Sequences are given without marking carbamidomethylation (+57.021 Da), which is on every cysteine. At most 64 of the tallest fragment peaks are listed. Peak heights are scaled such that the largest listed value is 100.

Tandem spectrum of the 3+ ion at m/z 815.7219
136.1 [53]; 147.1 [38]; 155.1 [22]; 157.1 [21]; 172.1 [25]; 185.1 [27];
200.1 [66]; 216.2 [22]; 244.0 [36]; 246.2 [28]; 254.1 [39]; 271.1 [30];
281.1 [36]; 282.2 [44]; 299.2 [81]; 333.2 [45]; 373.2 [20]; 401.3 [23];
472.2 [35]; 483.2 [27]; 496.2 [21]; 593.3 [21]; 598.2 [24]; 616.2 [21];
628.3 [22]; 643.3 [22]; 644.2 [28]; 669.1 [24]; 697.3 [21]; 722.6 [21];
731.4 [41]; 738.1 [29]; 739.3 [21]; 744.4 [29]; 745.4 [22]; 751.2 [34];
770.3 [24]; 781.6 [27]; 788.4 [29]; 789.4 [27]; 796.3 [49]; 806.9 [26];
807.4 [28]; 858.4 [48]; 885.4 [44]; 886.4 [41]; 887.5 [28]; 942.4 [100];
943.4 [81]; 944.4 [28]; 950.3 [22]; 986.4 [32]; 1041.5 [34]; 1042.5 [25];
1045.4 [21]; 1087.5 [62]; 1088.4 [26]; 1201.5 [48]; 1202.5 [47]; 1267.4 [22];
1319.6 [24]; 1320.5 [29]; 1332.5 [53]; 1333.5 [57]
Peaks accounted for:
136.1 → imm Y
147.1 → y1
157.1 → a2
185.1 → b2
246.2 → y2
483.2 → b5
598.2 → b6
731.4 → y7
770.3 → b8
788.4 → y8
858.4 → b17 2+
885.4 → y9
942.4 → y10
950.3 → b20 2+
1041.5 → y11
1042.5 → y11 M+1
1319.6 → y13
Peptide: IAAQVDDGPCVDYVGPGGAGHYVK (confidence 99%)
Modifications: only the fixed ones; Molecular formula: C107H161N29O35S; Precursor mass error: +0.3 ppm; Cleavages seen: 13 of 23; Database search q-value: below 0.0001; From protein: 6-phosphogluconate dehydrogenase, decarboxylating (Tery_1834, Q114I4); Neutral mass: 2444.144 Da

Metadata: The biological source of the sample is Trichodesmium erythraeum IMS101. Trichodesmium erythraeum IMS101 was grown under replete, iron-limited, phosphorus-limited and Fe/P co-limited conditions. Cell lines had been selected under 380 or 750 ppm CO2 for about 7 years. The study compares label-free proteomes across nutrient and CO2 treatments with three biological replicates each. Sample details: strain: IMS101. Digest: trypsin. Acquisition instrument: Orbitrap Fusion. Fragment tolerance: 0.5 m/z.